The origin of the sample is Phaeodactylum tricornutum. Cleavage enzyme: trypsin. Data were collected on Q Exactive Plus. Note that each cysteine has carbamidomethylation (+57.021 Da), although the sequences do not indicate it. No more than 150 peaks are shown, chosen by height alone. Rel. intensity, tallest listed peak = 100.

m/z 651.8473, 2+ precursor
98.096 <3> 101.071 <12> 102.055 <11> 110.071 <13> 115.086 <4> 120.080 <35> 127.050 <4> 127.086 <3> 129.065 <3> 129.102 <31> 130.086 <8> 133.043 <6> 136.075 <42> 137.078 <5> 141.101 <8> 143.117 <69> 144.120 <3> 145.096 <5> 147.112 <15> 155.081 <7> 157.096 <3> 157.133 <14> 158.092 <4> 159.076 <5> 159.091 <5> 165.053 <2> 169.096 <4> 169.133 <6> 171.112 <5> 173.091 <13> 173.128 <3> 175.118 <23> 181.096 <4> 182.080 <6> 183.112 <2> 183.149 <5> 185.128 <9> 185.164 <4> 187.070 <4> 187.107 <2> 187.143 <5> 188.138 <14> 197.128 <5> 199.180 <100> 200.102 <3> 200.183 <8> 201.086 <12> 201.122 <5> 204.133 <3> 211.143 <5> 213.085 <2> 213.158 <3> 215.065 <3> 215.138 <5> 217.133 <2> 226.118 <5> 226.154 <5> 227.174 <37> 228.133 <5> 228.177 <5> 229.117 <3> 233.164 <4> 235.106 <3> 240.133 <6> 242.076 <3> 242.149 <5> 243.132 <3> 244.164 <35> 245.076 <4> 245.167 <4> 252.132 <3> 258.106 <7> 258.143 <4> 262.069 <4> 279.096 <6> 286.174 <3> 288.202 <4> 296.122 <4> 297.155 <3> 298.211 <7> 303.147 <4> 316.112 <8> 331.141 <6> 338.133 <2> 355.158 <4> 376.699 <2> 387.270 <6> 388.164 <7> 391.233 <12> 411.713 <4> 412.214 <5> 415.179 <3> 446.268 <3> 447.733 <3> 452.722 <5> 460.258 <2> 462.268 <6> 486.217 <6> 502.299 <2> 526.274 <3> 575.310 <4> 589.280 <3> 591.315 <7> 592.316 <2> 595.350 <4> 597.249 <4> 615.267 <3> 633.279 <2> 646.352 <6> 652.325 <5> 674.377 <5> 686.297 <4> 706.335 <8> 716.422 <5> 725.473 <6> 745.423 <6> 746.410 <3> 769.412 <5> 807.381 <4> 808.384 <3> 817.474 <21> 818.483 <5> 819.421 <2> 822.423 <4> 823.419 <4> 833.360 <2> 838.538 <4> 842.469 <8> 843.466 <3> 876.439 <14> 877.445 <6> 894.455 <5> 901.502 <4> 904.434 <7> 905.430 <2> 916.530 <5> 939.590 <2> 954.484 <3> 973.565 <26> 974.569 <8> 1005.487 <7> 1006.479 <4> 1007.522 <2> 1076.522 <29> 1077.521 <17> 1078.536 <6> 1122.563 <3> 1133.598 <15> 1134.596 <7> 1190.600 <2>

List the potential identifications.
IIAEGLDEAFPK (90%)

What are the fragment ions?
| m/z | ion |
|---|---|
| 102.055 | E immonium |
| 120.080 | F immonium |
| 129.102 | y1-H2O |
| 130.086 | y1-NH3 |
| 147.112 | y1 |
| 199.180 | a2 |
| 200.183 | a2 M+1 |
| 226.154 | y2-H2O |
| 227.174 | b2 |
| 228.177 | b2 M+1 |
| 244.164 | y2 |
| 245.167 | y2 M+1 |
| 258.106 | internal-AEG |
| 298.211 | b3 |
| 316.112 | internal-DEA |
| 391.233 | y3 |
| 415.179 | internal-EGLD |
| 462.268 | y4 |
| 591.315 | y5 |
| 592.316 | y5 M+1 |
| 706.335 | y6 |
| 819.421 | y7 |
| 876.439 | y8 |
| 877.445 | y8 M+1 |
| 894.455 | b9-H2O |
| 1005.487 | y9 |
| 1076.522 | y10 |
| 1077.521 | y10 M+1 |

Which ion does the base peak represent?
The annotation at m/z 199.180 is a2, which stands for the first 2 residues (II), charge 1+, minus CO.

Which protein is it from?
Peptidyl-prolyl cis-trans isomerase (PHATRDRAFT_28730, B7G3B3), residues 46 to 57.

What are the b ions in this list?
b2 and b3.

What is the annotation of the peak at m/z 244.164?
The peak at m/z 244.164 belongs to y2, i.e. the last 2 residues (PK), charge 1+.